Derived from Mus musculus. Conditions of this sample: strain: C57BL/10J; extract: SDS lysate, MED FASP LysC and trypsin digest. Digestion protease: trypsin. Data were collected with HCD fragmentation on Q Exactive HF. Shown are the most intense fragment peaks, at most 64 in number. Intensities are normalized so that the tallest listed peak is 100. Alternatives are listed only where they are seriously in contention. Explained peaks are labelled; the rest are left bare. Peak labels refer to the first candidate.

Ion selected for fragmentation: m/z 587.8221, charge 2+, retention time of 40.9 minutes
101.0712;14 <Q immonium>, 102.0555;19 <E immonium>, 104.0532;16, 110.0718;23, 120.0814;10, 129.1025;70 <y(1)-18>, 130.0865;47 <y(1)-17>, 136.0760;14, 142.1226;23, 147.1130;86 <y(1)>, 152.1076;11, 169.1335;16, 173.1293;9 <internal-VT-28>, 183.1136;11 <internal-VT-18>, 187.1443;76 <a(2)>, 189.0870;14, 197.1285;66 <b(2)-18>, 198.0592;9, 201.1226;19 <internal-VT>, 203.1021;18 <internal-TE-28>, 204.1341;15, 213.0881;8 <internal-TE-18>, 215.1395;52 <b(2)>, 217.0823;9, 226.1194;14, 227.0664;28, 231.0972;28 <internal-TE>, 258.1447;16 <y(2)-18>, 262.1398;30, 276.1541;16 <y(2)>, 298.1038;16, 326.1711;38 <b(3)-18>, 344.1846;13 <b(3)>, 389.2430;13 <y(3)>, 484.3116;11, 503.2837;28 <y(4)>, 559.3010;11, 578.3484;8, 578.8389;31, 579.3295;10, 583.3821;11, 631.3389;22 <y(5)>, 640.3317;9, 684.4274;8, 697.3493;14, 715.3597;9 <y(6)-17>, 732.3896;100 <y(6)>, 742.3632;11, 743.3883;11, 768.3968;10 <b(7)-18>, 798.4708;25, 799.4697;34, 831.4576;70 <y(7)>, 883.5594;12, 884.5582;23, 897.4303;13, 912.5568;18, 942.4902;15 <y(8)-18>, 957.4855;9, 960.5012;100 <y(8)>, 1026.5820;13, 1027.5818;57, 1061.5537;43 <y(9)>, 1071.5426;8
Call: LTEVTQNIEK
Certainty: 0.99
Calculated mass: 1173.6241 Da; Error: +4.7 ppm; Intensity explained: 63%; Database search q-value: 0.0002; Protein match: Formin-binding protein 1 (Fnbp1, Q80TY0); Taxon: Mus musculus; Measured neutral mass: 1173.630 Da; Order not shown by the fragments: none